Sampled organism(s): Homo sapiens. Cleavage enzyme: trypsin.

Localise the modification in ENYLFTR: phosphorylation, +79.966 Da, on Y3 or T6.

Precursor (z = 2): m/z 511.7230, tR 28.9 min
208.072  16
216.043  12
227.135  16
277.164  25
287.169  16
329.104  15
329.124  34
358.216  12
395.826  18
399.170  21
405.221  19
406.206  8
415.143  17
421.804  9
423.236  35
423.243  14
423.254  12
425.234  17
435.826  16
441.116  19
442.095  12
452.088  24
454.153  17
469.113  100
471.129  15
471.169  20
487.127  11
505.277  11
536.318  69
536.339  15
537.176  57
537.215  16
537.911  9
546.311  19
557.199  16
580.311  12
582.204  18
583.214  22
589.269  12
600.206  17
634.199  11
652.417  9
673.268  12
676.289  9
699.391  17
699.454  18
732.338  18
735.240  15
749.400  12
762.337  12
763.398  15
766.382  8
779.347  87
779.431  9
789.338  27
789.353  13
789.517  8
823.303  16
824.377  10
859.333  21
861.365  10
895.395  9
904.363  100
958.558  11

The signal assigned to y3 at 423.236, y4 at 536.318 and b4 at 600.206 is compatible with Y3 and not with T6. The modification is placed on Y3, which gives ENY(ph)LFTR.

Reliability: highly likely
Peaks accounted for: 423.236 (y3); 536.318 (y4); 779.347 (y5); 600.206 (b4); 405.221 (y3-H2O); 406.206 (y3-NH3); 469.113 (b3-H2O); 216.043 (immonium Y(ph))